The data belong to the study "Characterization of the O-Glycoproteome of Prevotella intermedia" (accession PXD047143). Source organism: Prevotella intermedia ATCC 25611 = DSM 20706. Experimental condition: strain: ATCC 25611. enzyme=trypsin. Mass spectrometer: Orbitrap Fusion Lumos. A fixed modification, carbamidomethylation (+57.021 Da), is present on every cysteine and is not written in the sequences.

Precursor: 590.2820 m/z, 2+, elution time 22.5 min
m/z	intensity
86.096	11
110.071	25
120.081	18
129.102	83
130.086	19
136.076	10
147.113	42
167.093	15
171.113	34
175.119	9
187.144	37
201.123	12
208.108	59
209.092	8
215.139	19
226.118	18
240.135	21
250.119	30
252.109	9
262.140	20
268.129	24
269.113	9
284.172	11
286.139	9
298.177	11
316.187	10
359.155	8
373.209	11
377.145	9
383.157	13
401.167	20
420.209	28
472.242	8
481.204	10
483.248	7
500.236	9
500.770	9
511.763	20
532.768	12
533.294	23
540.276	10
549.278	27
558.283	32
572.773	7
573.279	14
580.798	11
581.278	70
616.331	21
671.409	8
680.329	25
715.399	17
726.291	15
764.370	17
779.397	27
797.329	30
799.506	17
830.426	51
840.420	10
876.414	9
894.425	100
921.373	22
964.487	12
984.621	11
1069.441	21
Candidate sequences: {"(+42.01)-DKDVM(+15.99)LGTDK": "good, 85%"}
Calculated mass: 1178.5489 Da
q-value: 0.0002
Observed mass: 1178.549 Da
Fragment matches:
* 86.096 = imm(L/I)
* 129.102 = y1-H2O
* 130.086 = y1-NH3
* 147.113 = y1
* 262.140 = y2
* 268.129 = b2-H2O
* 269.113 = b2-NH3
* 286.139 = b2
* 383.157 = b3-H2O
* 401.167 = b3
* 420.209 = y4
* 472.242 = a4
* 500.236 = b4
* 511.763 = y9^2
* 533.294 = y5
* 558.283 = precursor-CH4SO^2
* 581.278 = precursor-H2O^2
* 616.331 = y6-CH4SO
* 680.329 = y6
* 715.399 = y7-CH4SO
* 779.397 = y7
* 830.426 = y8-CH4SO
* 876.414 = y8-H2O
* 894.425 = y8